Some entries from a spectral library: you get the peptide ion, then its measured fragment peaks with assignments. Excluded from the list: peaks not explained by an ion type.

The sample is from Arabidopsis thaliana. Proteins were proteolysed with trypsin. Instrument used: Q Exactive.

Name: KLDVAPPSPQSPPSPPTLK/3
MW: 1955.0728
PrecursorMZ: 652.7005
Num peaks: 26
370.226 8 y7++
418.743 54 y8++
458.299 4 y4
517.289 7 b10++
527.316 32 b5
537.346 5 y5-H2O
555.353 47 y5
566.309 11 y11-NH3++
574.823 14 y11++
600.334 7 b12-H2O++
624.378 10 b6
642.381 11 y6
706.387 7 y14-H2O++
715.388 16 y14++
721.436 4 b7
739.441 47 y7
790.450 21 b8-H2O
808.463 65 b8
836.491 100 y8
905.511 9 b9
923.526 59 y9
1033.571 22 b10
1092.608 16 a11
1102.599 11 b11-H2O
1120.609 22 b11
1148.644 10 y11
Assignment confidence: 0.99

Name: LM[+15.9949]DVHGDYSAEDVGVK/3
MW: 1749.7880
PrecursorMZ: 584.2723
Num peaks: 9
508.713 25 b9-H2O++
638.797 59 y12++
646.347 70 y6
717.376 89 y7
745.844 52 y14++
784.330 35 b7
804.417 100 y8
819.361 76 y15++
1139.535 82 y11
Assignment confidence: 0.99

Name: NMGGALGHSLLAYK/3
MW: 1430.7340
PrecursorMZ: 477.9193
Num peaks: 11
310.177 44 y2
381.215 33 y3
416.241 35 y7++
444.754 39 y8++
494.306 24 y4
501.296 42 y9++
565.322 33 y11++
593.833 81 y12++
694.419 71 y6
831.477 41 y7
888.494 100 y8
Assignment confidence: 0.99

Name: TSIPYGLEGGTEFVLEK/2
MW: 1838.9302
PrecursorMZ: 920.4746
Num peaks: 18
389.244 8 y3
488.309 5 y4
635.383 5 y5
721.362 3 y13++
760.893 5 y14-H2O++
764.417 4 y6
769.890 62 y14++
826.437 5 y15++
865.461 2 y7
922.498 3 y8
962.479 1 y9-NH3
979.513 38 y9
1090.550 6 y10-H2O
1108.555 39 y10
1221.642 14 y11
1278.664 67 y12
1441.729 35 y13
1538.780 100 y14
Assignment confidence: 0.99